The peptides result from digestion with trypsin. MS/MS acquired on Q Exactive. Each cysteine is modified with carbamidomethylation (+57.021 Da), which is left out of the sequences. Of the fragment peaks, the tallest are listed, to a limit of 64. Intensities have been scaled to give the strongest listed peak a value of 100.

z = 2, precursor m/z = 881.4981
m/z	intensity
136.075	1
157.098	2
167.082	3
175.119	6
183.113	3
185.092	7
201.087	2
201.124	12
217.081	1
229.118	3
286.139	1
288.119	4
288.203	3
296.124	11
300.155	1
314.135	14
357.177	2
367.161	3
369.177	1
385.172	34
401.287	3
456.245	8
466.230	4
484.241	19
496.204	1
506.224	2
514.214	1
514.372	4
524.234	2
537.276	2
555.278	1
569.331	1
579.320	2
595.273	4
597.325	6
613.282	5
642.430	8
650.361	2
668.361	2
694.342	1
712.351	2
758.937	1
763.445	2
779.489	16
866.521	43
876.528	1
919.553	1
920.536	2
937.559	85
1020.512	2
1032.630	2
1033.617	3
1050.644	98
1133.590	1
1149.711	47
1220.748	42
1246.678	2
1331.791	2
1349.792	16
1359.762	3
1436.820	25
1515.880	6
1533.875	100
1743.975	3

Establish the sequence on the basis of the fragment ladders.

The precursor m/z of 881.4981 at charge 2+ translates to a neutral mass of 1760.982 Da.

Starting from water plus a proton (19.018), the y series reads from the C-terminus:
y1 175.119: +156.101 = R
y2 288.203: +113.084 = L/I
y3 401.287: +113.084 = L/I
y4 514.372: +113.085 = L/I
y5 642.430: +128.058 = Q
y6 779.489: +137.059 = H
y7 866.521: +87.032 = S
y8 937.559: +71.038 = A
y9 1050.644: +113.085 = L/I
y10 1149.711: +99.067 = V
y11 1220.748: +71.037 = A
y12 1349.792: +129.044 = E
y13 1436.820: +87.028 = S
y14 1533.875: +97.055 = P
Beyond the last y ion, up to the whole peptide (MH+): 228.11 = a gap that fits D + L/I, or E + V (order open)

Reading the b ions from the N-terminus, with a proton (1.007) as the start:
b2 229.118: +228.111 = a gap that fits D + L/I, or E + V, or M + P (order open)
b ion 613.282: +384.164 = an open gap
b ion 712.351: +99.069 = V

Reading, N- to C-terminus: [228.111]PSEAVLASHQLLLR (unresolved stretches are given as masses). Read L as L or I.

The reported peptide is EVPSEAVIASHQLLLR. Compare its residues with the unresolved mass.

- EV: calculated 228.111, observed 228.111
Its calculated mass is 1760.978 Da, and the precursor gives 1760.982.

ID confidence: 99%
Identified fragments: 157.098 int. PS-28; 167.082 int. PS-18; 175.119 y1; 185.092 int. PS; 201.087 int. EA; 201.124 a2; 217.081 int. SE; 229.118 b2; 288.119 int. SEA; 288.203 y2; 296.124 int. PSE-18; 300.155 int. EAV; 314.135 int. PSE; 385.172 int. PSEA; 401.287 y3; 484.241 int. PSEAV; 514.372 y4; 524.234 b5-18; 595.273 b6-18; 597.325 int. PSEAVI; 613.282 b6; 642.430 y5; 694.342 b7-18; 712.351 b7; 779.489 y6; 866.521 y7; 919.553 y8-18; 920.536 y8-17; 937.559 y8; 1032.630 y9-18; 1033.617 y9-17; 1050.644 y9; 1149.711 y10; 1220.748 y11; 1331.791 y12-18; 1349.792 y12; 1436.820 y13; 1533.875 y14